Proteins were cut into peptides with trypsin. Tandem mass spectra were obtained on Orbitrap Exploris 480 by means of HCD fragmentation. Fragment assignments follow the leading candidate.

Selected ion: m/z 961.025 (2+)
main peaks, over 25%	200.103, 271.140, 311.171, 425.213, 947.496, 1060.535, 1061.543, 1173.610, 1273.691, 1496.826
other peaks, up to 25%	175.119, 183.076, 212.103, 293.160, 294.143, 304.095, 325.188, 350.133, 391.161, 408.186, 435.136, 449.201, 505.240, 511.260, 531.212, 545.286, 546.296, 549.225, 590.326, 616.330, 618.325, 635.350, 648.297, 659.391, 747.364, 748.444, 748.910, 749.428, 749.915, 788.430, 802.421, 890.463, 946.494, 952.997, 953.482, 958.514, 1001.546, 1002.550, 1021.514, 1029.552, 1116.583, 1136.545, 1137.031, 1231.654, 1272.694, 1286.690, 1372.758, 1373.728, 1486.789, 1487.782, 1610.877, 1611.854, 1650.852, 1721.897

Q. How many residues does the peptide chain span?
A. Residues: 20.

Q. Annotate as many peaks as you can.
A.
175.119	y1
212.103	b2
293.160	b3-H2O
294.143	b3-NH3
311.171	b3
325.188	int. NPL
408.186	b4-NH3
425.213	b4
505.240	b5-NH3
545.286	y5
618.325	b6-NH3
635.350	b6
748.910	y16 2+
788.430	b8-NH3
802.421	y8
946.494	b10-NH3
947.496	b10-NH3 M+1
958.514	y10
1029.552	y11
1116.583	y12
1173.610	y13
1286.690	y14
1496.826	y16
1610.877	y17

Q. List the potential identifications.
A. NPVNPLIGSAGVSAVPMAAR
Confidence: firm, 99%
Lower-ranked matches: none
Further peaks fit a co-eluting peptide: AQAYDVVLNGTELGGGSIR, 2+, precursor 960.50. Ions: b2 200.103, b3 271.140, y6 546.296, b6 648.297, b7 747.364, y11 1060.535, y13 1272.694, y15 1486.789